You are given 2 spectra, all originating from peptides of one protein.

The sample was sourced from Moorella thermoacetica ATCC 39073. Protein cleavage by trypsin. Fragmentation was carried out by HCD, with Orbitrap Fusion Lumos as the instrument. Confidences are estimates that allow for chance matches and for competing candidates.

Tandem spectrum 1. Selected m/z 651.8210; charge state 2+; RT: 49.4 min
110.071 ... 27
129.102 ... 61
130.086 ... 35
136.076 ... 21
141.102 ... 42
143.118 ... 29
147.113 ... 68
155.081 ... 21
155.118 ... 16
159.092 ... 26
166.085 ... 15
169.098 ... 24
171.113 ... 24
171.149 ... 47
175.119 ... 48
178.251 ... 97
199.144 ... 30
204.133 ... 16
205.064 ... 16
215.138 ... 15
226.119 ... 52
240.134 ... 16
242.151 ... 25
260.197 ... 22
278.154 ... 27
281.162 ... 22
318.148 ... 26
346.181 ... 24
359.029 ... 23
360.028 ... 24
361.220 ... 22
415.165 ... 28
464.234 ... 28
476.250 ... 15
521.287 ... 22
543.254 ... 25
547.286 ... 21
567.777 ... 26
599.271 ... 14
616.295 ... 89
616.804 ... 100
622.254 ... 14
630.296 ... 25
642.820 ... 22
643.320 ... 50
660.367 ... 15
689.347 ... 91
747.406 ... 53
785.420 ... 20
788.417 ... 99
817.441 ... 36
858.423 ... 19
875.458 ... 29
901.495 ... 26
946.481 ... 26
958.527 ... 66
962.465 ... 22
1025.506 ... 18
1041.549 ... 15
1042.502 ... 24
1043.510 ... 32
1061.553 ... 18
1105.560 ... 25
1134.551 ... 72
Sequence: APGMEKPQWMK, confident, 99%
Identified fragments: 129.102 [y1-H2O+], 130.086 [y1-NH3+], 141.102 [a2+], 147.113 [y1+], 159.092 [immonium W], 169.098 [b2+], 226.119 [b3+], 278.154 [y2+], 415.165 [int(PGME)], 464.234 [y3+], 567.777 [y9++], 642.820 [prec-H2O++], 689.347 [y5+], 817.441 [y6+], 946.481 [y7+], 1134.551 [y9+]

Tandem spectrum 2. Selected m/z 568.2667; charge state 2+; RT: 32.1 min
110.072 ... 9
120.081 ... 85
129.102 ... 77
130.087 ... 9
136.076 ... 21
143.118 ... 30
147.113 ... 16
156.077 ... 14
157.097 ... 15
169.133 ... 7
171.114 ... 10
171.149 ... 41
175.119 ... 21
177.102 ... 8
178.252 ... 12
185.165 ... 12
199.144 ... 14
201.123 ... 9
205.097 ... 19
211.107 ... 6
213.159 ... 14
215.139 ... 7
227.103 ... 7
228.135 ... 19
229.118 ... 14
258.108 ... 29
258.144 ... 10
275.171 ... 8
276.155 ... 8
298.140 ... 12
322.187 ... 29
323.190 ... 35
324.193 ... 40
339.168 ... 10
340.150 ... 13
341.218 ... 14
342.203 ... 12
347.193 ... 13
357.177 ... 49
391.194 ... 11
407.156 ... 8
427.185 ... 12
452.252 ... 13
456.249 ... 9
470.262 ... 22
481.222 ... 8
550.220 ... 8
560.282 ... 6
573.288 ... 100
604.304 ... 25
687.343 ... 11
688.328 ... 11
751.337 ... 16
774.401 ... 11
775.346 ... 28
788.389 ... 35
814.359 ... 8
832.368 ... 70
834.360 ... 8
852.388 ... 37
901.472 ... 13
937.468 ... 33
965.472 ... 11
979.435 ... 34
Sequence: GVFGSDPEAEK, confident, 99%
Identified fragments: 120.081 [immonium F], 129.102 [a2+], 130.087 [y1-NH3+], 147.113 [y1+], 157.097 [b2+], 258.144 [y2-H2O+], 276.155 [y2+], 298.140 [int(PEA)], 347.193 [y3+], 407.156 [int(FGSD)], 427.185 [int(PEAE)], 481.222 [y9-H2O++], 573.288 [y5+], 775.346 [y7+], 814.359 [y8-H2O+], 832.368 [y8+], 979.435 [y9+]

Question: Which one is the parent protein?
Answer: SLH domain-containing protein (Moth_2088, Q2RGQ8).

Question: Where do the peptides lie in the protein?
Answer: GVFGSDPEAEK (171-181), APGMEKPQWMK (286-296).

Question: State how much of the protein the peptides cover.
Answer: Of the 468 residues in the protein, the peptides cover 22, or 5%.